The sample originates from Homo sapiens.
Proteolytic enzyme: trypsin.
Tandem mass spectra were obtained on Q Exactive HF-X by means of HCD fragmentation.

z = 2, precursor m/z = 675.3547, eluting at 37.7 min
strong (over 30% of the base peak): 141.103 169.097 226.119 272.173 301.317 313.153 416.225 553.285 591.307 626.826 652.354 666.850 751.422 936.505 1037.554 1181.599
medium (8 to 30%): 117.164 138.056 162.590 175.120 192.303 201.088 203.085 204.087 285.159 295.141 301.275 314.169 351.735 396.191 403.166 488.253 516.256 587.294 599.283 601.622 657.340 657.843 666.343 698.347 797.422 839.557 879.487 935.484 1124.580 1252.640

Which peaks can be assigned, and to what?
175.120 → y1 +R
272.173 → y2 +P
416.225 → y4 +GS
553.285 → y5 +H
652.354 → y6 +V
751.422 → y7 +V
879.487 → y8 +Q
936.505 → y9 +G
1037.554 → y10 +T
1124.580 → y11 +S
1181.599 → y12 +G
591.307 → y12++
1252.640 → y13 +A
626.826 → y13++
169.097 → b2 +PA
226.119 → b3 +G
313.153 → b4 +S
599.283 → b7 +TGQ
698.347 → b8 +V
797.422 → b9 +V
295.141 → b4-H2O
396.191 → b5-H2O
141.103 → a2
285.159 → a4
666.343 → parent-H2O++
666.850 → parent-H2O++ isotope

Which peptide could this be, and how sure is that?
- PAGSTGQVVHGSPR, probability 0.99

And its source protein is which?
Cartilage intermediate layer protein 1 (CILP, O75339), residues 101 to 114.

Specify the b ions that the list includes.
b2, b3, b4, b7, b8 and b9.

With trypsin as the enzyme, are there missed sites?
None present.